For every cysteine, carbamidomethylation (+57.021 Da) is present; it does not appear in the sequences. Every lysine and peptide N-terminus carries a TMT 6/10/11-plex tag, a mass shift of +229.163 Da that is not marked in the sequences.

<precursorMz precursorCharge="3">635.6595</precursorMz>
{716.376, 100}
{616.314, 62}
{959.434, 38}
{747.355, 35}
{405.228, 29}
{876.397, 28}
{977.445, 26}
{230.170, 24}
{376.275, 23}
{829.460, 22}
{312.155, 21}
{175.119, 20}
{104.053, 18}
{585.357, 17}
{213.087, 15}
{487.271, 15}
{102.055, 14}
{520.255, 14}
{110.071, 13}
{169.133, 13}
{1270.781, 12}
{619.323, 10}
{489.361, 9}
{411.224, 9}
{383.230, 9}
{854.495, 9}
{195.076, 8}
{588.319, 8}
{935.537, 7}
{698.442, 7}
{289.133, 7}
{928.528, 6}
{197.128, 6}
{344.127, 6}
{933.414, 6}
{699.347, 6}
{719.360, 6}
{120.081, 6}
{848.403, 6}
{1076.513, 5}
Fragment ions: y1 +R = 175.12; y3 +VM = 405.23; y4 +D = 520.26; y5 +V = 619.32; y6 +P = 716.38; y7 +I = 829.46; y8 +V = 928.53; b3 +GAE = 487.27; b4 +E = 616.31; b5 +M = 747.36; b6 +E = 876.40; b7 +T = 977.45; b8 +V = 1076.51; y2-17 = 289.13; y6-17 = 699.35; b7-18 = 959.43; a4 = 588.32; a5 = 719.36; a6 = 848.40; int PV-28 = 169.13; int PV = 197.13; int PVD = 312.16; int PVDV = 411.22; imm(E) = 102.06; imm(M) = 104.05; intact tag = 230.17
Proposed sequence: GAEEMETVIPVDVMR
Reliability: confident
Modifications: only the fixed ones
Chemical formula: C78[13C]4H138N19[15N]O27S2
Mass error: -1.0 ppm
Share of listed intensity explained: 79%
Cleavages seen: 11 of 14
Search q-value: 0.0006
Protein: Parkinson disease protein 7 (PARK7, Q99497)
Protein positions: 13-27
Observed mass: 1903.957 Da
Stretches of unproven order: G1-E3, V13-M14

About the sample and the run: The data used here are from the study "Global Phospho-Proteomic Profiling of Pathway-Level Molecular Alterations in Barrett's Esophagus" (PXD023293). Organism(s): Homo sapiens. Experimental condition: material: esophageal biopsy; multiplexed: Barrett's esophagus, paired adjacent normal and non-Barrett's control biopsies. The digesting enzyme was trypsin. The measurements were made on Q Exactive HF-X. Note that fragments of known charge are reported as if singly charged.